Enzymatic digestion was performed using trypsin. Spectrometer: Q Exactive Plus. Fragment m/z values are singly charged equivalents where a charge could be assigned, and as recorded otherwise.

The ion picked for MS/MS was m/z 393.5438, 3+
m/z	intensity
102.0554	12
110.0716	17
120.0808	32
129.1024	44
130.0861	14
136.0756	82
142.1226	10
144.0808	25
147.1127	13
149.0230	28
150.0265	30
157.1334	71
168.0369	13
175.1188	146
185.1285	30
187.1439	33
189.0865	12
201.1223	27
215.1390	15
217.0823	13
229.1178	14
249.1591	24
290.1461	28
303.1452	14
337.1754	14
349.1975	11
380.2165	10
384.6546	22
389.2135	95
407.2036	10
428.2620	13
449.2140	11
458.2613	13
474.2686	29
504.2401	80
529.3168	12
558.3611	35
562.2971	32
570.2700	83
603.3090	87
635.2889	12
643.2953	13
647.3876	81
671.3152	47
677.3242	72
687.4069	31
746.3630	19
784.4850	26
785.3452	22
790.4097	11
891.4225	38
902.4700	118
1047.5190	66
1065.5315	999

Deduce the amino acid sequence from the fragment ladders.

The precursor at m/z 393.5438, charge 3+, has a neutral mass of 1177.610 Da.

The y series is read from the C-terminus and starts from water plus a proton (19.018):
y1 175.1188: +156.1010 = R
y2 290.1461: +115.0273 = D
y3 389.2135: +99.0674 = V
y4 504.2401: +115.0266 = D
y6 746.3630: +242.1229 = a mass that would fit E + L/I, or K + N
y7 902.4700: +156.1070 = R
y8 1065.5315: +163.0615 = Y
Step from the last y ion to MH+: 113.09 = L/I

b series read N-terminus first; origin at a proton (1.007):
b? 562.2971: +561.2898 = unidentified residues
b? 790.4097: +228.1126 = a mass that would fit D + L/I, or E + V, or M + P
Last b -> MH+ - H2O (whole peptide): 370.20 = unidentified residues

Joining the ladders at b 562.2971 and y 746.3630: 129.04 = E
Joining the ladders at b 562.2971 and y 504.2401: 113.09 = L/I

Calculated mass 1177.609 Da; matched peptide IYREIDVDR. The ladders do not distinguish L from I.

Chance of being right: 0.99
Labelled peaks:
102.06  immonium E
136.08  immonium Y
175.12  y1+
201.12  internal ID-CO
229.12  internal ID
249.16  a2+
290.15  y2+
389.21  y3+
449.21  internal YRE
504.24  y4+
562.30  b4+
746.36  y6+
790.41  b6+
902.47  y7+
1047.52  y8-H2O+
1065.53  y8+